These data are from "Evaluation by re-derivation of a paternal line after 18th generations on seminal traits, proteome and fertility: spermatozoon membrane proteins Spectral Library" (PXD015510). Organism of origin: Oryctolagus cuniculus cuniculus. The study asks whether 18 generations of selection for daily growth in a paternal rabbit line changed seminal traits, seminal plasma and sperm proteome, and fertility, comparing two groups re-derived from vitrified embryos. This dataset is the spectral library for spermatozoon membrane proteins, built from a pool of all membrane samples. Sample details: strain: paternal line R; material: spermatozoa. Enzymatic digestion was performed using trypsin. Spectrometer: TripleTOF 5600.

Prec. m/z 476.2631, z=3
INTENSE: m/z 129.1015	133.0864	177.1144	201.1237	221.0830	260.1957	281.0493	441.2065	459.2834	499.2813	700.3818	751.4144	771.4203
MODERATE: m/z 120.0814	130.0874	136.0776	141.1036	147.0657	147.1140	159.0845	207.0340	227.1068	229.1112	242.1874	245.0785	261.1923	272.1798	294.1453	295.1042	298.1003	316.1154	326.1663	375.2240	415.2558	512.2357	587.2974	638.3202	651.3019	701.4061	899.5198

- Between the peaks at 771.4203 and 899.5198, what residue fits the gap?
  A residue mass of 128.0950, that of lysine (K), matches the observed gap of 128.0995.

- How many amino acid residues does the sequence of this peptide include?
  Residue count: 13.

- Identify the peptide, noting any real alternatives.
  VEGEIKAPEVDLK
Assignment confidence: 99%

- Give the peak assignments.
  y2 at 260.1957, y1-H2O at 129.1015, a2 at 201.1237, y7 at 771.4203, y6 at 700.3818, y8 at 899.5198, y1-NH3 at 130.0874, y3 at 375.2240, y1 at 147.1140, int EGE-H2O at 298.1003, int EGE at 316.1154, y2-H2O at 242.1874

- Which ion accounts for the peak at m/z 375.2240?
  Peak m/z 375.2240 -> y3: the last 3 residues (DLK), charge 1+.